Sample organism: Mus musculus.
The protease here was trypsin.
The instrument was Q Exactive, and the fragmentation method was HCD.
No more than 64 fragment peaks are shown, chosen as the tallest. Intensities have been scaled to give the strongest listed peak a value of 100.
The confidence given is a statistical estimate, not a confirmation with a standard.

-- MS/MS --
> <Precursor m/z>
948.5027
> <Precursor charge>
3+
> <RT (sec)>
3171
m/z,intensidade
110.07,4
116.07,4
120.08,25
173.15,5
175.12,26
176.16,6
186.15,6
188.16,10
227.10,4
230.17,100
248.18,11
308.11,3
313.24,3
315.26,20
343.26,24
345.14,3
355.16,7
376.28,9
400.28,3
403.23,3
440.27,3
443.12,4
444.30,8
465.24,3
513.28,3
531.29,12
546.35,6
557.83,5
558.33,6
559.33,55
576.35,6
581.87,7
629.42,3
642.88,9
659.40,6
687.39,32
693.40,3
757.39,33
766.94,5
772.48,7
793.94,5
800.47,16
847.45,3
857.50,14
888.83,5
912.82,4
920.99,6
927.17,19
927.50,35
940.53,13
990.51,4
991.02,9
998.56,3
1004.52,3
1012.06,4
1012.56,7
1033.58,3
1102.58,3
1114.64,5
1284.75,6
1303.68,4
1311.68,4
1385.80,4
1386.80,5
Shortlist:
- [TMT6plex]-ITDQIGM[Oxidation]FC[Carbamidomethyl]FTGLK[TMT6plex]PEQVER | near certain, 99%
Modifications: a TMT 6/10/11-plex tag on the N-terminus, oxidation on M7, carbamidomethylation on C9 and a TMT 6/10/11-plex tag on K14
Chemical formula: C120[13C]8H205N29[15N]2O37S2
Share of listed intensity explained: 77%
Bond coverage: 15 of 19
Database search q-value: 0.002
Organism: Mus musculus
Precursor neutral mass: 2842.486 Da
Specificity: one end was not made by the enzyme
Residues the ladder does not order: F8-C9, G12-L13, P15-E16, V18-E19
Fragment assignments: 120.08 -> imm(F); 175.12 -> y1; 227.10 -> internal-PE; 230.17 -> intact tag; 308.11 -> internal-FC[Carbamidomethyl]; 315.26 -> a1; 343.26 -> b1; 345.14 -> internal-TDQ; 355.16 -> internal-PEQ; 403.23 -> y3; 444.30 -> b2; 513.28 -> y4-H2O; 531.29 -> y4; 557.83 -> y7(2+); 558.33 -> y7(2+) 13C; 559.33 -> b3; 629.42 -> internal-TGLK[TMT6plex]; 642.88 -> y9(2+); 659.40 -> a4; 687.39 -> b4; 693.40 -> y10(2+); 757.39 -> y6; 766.94 -> y11(2+); 772.48 -> a5; 800.47 -> b5; 857.50 -> b6; 927.17 -> precursor-CH4SO(3+); 927.50 -> precursor-CH4SO(3+) 13C; 940.53 -> b7-CH4SO; 1004.52 -> b7; 1114.64 -> y7; 1284.75 -> y9; 1385.80 -> y10; 1386.80 -> y10 13C